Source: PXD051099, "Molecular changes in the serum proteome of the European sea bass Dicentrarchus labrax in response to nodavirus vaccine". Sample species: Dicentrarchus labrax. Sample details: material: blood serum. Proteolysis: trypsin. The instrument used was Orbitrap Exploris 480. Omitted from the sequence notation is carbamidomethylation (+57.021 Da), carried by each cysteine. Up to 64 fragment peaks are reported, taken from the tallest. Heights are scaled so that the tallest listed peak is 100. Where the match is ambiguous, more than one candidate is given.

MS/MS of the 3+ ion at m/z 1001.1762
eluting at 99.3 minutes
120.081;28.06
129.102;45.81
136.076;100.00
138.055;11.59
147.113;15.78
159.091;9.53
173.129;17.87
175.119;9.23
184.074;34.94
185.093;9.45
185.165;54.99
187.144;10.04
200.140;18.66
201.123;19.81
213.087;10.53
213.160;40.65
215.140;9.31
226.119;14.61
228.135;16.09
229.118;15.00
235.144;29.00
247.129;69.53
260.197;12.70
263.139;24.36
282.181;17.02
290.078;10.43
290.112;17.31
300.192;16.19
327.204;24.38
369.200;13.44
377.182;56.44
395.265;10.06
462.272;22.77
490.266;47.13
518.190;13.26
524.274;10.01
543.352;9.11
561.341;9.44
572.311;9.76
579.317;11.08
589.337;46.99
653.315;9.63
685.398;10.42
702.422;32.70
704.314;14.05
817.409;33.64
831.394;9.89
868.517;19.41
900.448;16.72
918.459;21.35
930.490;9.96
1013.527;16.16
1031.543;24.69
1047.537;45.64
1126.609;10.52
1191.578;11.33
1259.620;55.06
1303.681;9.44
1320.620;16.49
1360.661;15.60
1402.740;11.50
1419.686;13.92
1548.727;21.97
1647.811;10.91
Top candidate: YVNIVIPGKEEYLTLCEVEVYGSVLD
Confidence in the match: 0.90
Could also be: none close
Modifications: only the fixed ones
Elemental formula: C137H213N29O44S
Calculated monoisotopic mass: 3000.5042 Da
Precursor error: +0.9 ppm
Share of listed intensity explained: 39%
Peak assignments: Imm-Y (136.08); y2-H2O (229.12); a2 (235.14); y2 (247.13); b2 (263.14); internal-SVL-H2O (282.18); internal-SVL (300.19); internal-VNI (327.20); b3 (377.18); a4 (462.27); b4 (490.27); internal-CEVE (518.19); a5 (561.34); b5-NH3 (572.31); b5 (589.34); y6 (653.32); b6-NH3 (685.40); b6 (702.42)